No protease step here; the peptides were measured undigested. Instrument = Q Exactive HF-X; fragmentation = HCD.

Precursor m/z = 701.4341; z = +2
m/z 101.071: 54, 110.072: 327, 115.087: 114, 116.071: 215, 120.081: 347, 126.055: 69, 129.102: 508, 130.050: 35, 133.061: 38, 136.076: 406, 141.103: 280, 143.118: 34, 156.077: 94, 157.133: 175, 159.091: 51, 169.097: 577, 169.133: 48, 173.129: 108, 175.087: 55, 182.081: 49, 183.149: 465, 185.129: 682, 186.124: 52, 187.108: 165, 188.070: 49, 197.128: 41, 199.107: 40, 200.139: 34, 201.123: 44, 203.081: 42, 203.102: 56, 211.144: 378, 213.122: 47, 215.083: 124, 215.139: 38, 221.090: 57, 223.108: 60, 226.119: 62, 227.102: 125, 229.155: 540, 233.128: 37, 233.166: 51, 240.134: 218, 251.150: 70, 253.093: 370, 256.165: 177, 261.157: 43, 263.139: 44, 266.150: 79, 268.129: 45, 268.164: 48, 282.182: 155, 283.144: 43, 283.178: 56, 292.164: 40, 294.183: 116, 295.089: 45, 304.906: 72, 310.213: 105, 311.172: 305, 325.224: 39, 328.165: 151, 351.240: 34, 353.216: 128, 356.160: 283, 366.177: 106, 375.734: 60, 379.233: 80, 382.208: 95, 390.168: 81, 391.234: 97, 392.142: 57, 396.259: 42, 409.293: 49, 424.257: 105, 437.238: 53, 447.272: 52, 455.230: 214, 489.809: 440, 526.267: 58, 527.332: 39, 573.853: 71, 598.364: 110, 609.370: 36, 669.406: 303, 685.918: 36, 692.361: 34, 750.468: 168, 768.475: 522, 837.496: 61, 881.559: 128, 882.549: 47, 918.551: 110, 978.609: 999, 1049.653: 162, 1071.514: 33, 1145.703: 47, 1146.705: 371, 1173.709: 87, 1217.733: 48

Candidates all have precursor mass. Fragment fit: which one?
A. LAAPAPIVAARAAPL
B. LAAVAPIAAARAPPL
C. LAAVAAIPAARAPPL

It's A: LAAPAPIVAARAAPL.

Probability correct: 99%
Annotated peaks:
- 157.133: a2
- 185.129: b2
- 211.144: y2-H2O
- 229.155: y2
- 240.134: internal-AAP
- 256.165: b3
- 266.150: internal-PAP
- 282.182: y3-H2O
- 310.213: internal-PIV
- 311.172: internal-AAPA
- 325.224: a4
- 353.216: b4
- 379.233: internal-PAPI
- 396.259: a5
- 424.257: b5
- 489.809: y10++
- 527.332: y5
- 573.853: y12++
- 598.364: y6
- 609.370: y13++
- 669.406: y7
- 768.475: y8
- 881.559: y9
- 978.609: y10
- 1049.653: y11
- 1146.705: y12
- 1173.709: b13
- 1217.733: y13